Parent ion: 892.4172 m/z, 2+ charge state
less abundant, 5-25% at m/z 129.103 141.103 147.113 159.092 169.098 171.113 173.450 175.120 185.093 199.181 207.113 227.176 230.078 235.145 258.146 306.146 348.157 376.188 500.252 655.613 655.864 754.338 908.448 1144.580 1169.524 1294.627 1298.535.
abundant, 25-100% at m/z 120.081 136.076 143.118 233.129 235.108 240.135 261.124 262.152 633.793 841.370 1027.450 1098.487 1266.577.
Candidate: GLSPYPAAWSTFEDSR
ID confidence: confident
PTMs: none | Molecular formula: C81H114N20O26 | Error: -0.8 ppm | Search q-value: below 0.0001 | Neutral mass: 1782.820 Da | Order not fixed by the main ion series: G1-L2, P4-Y5, T11-D14
Identified fragments: 120.081 (immonium F), 136.076 (immonium Y), 141.103 (internal PA-CO), 143.118 (a2), 159.092 (immonium W), 169.098 (internal PA), 171.113 (b2), 175.120 (y1), 185.093 (internal SP), 233.129 (internal PY-CO), 240.135 (b3-H2O), 258.146 (b3), 261.124 (internal PY), 262.152 (y2), 348.157 (internal SPY), 500.252 (b5-H2O), 633.793 (y11 2+), 754.338 (y6), 841.370 (y7), 1027.450 (y8), 1098.487 (y9), 1169.524 (y10), 1266.577 (y11)

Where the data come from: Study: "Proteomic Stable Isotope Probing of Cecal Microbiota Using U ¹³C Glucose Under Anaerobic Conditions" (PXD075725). Conditions of this sample: organism: mouse cecal microbiota; treatment: 100% U-13C glucose labelling; medium: deoxygenated M9 medium with 0.3 g/L sodium thioglycolate; setting: anaerobic incubation. Digested with trypsin. Tandem mass spectra were obtained on Orbitrap Fusion Lumos by means of HCD fragmentation.